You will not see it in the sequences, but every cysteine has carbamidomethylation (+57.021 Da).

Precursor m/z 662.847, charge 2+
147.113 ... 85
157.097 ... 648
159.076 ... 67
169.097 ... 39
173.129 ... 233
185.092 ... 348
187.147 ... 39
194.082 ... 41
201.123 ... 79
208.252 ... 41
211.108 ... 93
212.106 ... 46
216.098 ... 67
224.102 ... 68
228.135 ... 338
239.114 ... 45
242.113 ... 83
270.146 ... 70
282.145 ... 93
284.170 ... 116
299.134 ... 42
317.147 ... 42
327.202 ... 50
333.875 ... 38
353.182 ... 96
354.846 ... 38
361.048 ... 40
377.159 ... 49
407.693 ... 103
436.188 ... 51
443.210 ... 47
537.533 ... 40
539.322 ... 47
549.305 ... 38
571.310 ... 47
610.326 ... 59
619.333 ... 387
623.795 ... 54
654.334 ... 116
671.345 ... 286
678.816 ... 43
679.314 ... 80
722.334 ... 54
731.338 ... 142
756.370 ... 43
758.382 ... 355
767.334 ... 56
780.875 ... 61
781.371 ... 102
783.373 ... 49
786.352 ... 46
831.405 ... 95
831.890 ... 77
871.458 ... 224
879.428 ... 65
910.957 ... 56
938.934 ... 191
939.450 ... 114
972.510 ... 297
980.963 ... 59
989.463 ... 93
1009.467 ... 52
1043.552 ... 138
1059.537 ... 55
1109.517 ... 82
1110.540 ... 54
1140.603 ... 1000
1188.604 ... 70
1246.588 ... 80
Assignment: SPPATLSPEAQAR (99%)
Molecular formula: C56H93N17O20; Explained intensity: 55%; Backbone bonds with an ion: 7 of 12; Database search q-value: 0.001; Protein match: Uncharacterized protein (RvY_02123-1, A0A1D1UIP2); Organism: Ramazzottius varieornatus; Residues whose order the peaks leave open: P8-R13
Matched peaks: 1140.603 is y11; 157.097 is a2; 619.333 is y12++; 758.382 is y7; 185.092 is b2; 972.510 is y9; 671.345 is y6; 173.129 is int LS-CO; 871.458 is y8; 1043.552 is y10; 654.334 is b7; 353.182 is b4; 282.145 is b3; 201.123 is int LS; 270.146 is int PAT; 610.326 is y12-H2O++; 169.097 is int PA; 549.305 is b6-H2O

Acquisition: Organisms in this study: Ramazzottius varieornatus and Hypsibius exemplaris. The peptides come from proteins digested with trypsin. Instrument: Orbitrap Exploris 480 (fragmentation by HCD).